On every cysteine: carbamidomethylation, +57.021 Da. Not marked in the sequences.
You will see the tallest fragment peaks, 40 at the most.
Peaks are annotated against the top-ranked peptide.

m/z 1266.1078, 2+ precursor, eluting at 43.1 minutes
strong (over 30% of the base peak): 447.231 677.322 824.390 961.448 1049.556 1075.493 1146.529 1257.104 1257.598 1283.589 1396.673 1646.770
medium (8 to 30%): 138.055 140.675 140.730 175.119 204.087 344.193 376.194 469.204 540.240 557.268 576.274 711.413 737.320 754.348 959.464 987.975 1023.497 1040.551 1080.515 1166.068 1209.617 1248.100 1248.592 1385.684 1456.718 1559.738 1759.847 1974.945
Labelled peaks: y1 (175.119); y4 (376.194); y5 (447.231); b6-17 (469.204); b7-17 (540.240); b7 (557.268); y6 (576.274); y7 (677.322); b10-18 (754.348); y8 (824.390); y18(2+) (959.464); y9 (961.448); y19(2+) (987.975); y20(2+) (1023.497); y10 (1075.493); y21(2+) (1080.515); y11 (1146.529); p-18(2+) (1257.104); p-17(2+) (1257.598); y12 (1283.589); b15 (1385.684); y13 (1396.673); b16 (1456.718); y14 (1559.738); y15 (1646.770); y16 (1759.847); y19 (1974.945)
Candidate sequences: {"GGSGLNAGSALSYIHANHFTEAGGSR": "99%"}
Mods: none; Molecular formula: C107H163N35O37; Error: +2.4 ppm; Backbone bonds with an ion: 18 of 25; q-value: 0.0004; Measured neutral mass: 2530.201 Da

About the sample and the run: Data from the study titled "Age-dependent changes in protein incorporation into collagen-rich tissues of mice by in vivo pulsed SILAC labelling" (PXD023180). Organism: Mus musculus. Sample details: treatment: pulsed SILAC heavy lysine diet. Peptides were produced with trypsin as the protease. Fragmentation technique: HCD.